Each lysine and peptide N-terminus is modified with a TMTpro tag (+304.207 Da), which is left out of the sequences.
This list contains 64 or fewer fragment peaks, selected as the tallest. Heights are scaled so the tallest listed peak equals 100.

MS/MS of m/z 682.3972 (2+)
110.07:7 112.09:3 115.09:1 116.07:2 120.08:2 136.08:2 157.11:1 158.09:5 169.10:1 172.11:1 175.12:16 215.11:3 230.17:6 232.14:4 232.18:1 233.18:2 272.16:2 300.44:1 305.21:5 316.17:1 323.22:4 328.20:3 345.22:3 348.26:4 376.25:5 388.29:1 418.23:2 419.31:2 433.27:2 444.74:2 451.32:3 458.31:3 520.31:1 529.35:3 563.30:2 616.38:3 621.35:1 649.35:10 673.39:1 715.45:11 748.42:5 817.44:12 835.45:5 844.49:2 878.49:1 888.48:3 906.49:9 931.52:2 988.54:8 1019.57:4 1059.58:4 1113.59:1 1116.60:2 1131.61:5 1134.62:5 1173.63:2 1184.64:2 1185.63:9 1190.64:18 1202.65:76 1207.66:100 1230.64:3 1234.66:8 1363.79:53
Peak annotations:
175.12	y1
232.14	y2
345.22	y3
458.31	y4
529.35	y5
616.38	y6
715.45	y7
844.49	y8
931.52	y9
988.54	y10
376.25	b1
433.27	b2
520.31	b3
649.35	b4
748.42	b5
835.45	b6
906.49	b7
1019.57	b8
157.11	y1-H2O
158.09	y1-NH3
215.11	y2-NH3
328.20	y3-NH3
817.44	b6-H2O
888.48	b7-H2O
348.26	a1
621.35	a4
878.49	a7
673.39	precursor-H2O++
1363.79	precursor
272.16	int(SAL)
112.09	R-NH3 immonium
305.21	intact tag
Proposed peptide: AGSEVSALLGR
Estimated confidence: very strong, 99%
Runners-up: none
Elemental formula: C52[13C]7H103N15[15N]2O19; Cleavages seen: 10 of 10; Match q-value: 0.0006; From protein: ATP synthase F(1) complex subunit beta, mitochondrial (ATP5F1B, P06576); Taxon: Homo sapiens; Neutral mass: 1362.780 Da; Termini: one end was not made by the enzyme

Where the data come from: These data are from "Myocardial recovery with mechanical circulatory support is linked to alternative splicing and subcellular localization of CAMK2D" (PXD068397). The sample under study is from Homo sapiens. Digestion: trypsin. These spectra were measured on Q Exactive HF-X. The peak lists were processed by MaxQuant, which moves fragments of known charge to their 1+ m/z.